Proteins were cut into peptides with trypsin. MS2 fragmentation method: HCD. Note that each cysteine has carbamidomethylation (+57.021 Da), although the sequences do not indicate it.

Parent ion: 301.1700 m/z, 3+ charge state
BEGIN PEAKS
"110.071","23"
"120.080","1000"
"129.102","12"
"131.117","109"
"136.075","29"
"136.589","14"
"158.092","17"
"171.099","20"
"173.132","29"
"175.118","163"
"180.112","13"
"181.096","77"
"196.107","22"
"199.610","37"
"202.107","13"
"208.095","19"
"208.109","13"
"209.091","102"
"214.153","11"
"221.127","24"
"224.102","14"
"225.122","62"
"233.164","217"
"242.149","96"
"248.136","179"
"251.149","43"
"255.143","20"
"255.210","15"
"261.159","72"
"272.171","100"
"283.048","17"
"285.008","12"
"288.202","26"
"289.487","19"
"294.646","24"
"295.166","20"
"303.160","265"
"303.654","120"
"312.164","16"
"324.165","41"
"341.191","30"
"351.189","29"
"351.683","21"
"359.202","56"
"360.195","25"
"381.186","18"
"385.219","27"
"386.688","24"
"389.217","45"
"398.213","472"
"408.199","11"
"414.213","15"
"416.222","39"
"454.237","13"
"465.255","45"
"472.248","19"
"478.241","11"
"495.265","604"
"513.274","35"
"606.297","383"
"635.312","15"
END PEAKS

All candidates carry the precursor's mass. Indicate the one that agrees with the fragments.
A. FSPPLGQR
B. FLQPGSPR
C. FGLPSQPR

B, i.e. FLQPGSPR.

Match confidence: highly likely, 90%
Fragment assignments:
Imm-F 120.08
y5-18 495.27
y4-18 398.21
a2 233.16
y5-18(2+) 248.14
y1 175.12
y2 272.17
internal LQ 242.15
b2 261.16
y3 359.20
b3 389.22
y4 416.22
y4-18(2+) 199.61
y5 513.27
y3-18 341.19
parent-18(3+) 295.17
y2-17 255.14
y3-18(2+) 171.10
y1-17 158.09
y6-18(2+) 312.16
y2(2+) 136.59
internal LQ-28 214.15